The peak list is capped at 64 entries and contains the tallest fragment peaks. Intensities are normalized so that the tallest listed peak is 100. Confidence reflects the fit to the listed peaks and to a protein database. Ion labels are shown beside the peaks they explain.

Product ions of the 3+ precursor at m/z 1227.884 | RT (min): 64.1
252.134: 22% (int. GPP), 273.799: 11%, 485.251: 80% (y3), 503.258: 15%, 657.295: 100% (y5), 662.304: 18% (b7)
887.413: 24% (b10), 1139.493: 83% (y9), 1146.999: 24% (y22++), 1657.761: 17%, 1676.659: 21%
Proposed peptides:
* GPQGHQGPAGPPGPPGPP(+15.99)GPPGVSGGGYDFGYDGDFYR [outside chance]
* GPQGHQGPAGPPGPPGPPGPP(+15.99)GVSGGGYDFGYDGDFYR [outside chance]
The doubt is over which residue is modified.
Precursor neutral mass: 3680.630 Da

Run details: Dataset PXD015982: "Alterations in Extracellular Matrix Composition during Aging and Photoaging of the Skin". In terms of species, the sample is from Homo sapiens. Sample details: material: skin, forearm (sun-exposed); extract: insoluble ECM fraction (CNBr digest). The digest was prepared with trypsin. Data were collected on LTQ Orbitrap Velos.